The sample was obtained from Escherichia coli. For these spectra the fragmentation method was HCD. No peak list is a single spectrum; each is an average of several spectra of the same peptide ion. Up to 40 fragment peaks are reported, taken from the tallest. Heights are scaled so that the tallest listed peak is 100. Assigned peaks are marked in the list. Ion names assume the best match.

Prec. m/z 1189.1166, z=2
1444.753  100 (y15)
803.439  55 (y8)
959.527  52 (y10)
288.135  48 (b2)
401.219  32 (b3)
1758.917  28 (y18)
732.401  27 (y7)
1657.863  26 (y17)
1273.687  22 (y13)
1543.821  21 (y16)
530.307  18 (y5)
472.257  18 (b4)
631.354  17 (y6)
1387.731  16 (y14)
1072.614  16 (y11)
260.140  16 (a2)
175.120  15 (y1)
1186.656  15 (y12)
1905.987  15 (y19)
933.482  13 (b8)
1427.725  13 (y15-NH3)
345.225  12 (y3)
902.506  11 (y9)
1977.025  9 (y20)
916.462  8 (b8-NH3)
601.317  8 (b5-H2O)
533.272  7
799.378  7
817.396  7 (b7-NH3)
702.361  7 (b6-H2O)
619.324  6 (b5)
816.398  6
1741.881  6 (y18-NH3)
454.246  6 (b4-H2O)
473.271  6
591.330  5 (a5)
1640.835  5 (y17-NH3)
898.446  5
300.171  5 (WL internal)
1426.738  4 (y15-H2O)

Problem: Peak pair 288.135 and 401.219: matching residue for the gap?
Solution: The gap is 113.084, which matches leucine or isoleucine (L/I), residue mass 113.084.

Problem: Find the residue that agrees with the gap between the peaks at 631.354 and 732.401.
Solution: Gap 101.047: threonine (T), residue mass 101.048.

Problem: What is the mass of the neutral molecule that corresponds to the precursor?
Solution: 2376.219 Da [(m/z − 1.00728) × 2].

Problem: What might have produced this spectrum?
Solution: TWLAFTNVGNSNLGVATTGQGIR (very strong, 99%)